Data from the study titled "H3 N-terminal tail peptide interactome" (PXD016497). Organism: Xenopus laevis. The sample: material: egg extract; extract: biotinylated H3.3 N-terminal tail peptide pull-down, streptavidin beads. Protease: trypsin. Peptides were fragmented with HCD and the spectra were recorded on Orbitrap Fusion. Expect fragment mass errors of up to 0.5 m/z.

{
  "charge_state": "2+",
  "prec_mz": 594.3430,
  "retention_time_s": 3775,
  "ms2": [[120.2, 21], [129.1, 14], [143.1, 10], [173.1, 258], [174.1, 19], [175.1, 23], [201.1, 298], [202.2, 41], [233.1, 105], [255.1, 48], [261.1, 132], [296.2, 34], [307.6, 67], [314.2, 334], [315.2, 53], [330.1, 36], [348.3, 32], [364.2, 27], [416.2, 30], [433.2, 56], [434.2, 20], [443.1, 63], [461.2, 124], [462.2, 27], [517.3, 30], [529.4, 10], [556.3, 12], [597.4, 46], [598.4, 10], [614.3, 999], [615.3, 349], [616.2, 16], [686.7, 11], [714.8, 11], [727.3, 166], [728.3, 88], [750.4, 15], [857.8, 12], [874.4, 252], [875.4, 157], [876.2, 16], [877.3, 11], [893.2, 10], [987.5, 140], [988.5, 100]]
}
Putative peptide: SILFIPSSAPR
Conf.: confident, 99%
Modifications: none; Formula: C55H90N14O15; Precursor mass error: +0.4 ppm; Bonds covered: 6 of 10; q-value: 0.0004
Fragment matches:
- 175.1: y1+
- 517.3: y5+
- 614.3: y6+
- 307.6: y6++
- 727.3: y7+
- 364.2: y7++
- 874.4: y8+
- 987.5: y9+
- 201.1: b2+
- 314.2: b3+
- 461.2: b4+
- 255.1: y2-NH3+
- 597.4: y6-NH3+
- 296.2: b3-H2O+
- 443.1: b4-H2O+
- 556.3: b5-H2O+
- 173.1: a2+
- 433.2: a4+
- 120.2: immonium F
- 462.2: b4+ M+1
- 598.4: y6-NH3+ M+1
- 615.3: y6+ M+1
- 728.3: y7+ M+1
- 875.4: y8+ M+1
- 988.5: y9+ M+1